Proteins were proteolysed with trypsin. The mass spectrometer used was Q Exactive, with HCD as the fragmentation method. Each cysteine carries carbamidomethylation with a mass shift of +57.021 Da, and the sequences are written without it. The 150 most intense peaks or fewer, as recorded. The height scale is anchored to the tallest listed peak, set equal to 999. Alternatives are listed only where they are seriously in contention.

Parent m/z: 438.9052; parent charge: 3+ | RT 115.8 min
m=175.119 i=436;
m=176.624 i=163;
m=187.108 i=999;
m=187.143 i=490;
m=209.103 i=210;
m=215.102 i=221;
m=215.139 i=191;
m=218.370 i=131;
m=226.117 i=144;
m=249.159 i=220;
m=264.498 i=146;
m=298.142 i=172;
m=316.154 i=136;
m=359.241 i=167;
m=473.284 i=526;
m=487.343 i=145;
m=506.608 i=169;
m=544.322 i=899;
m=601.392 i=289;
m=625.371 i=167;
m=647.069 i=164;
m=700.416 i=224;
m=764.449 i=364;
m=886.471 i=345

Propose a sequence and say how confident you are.
  DVTLGEGVANALR: 99%

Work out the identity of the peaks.
175.119 y1; 359.241 y3; 473.284 y4; 544.322 y5; 700.416 y7; 886.471 y9; 215.102 b2; 316.154 b3; 298.142 b3-H2O; 187.108 a2; 187.143 internal-TL-CO; 215.139 internal-TL

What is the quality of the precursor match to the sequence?
Calculated m/z: 438.9053; error: -0.1 ppm.

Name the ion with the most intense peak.
Peak m/z 187.108 -> a2: the first 2 residues (DV), charge 1+, minus CO.

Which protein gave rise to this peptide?
Succinyl-CoA ligase beta subunit (sucC1, O67330), residues 333 to 345.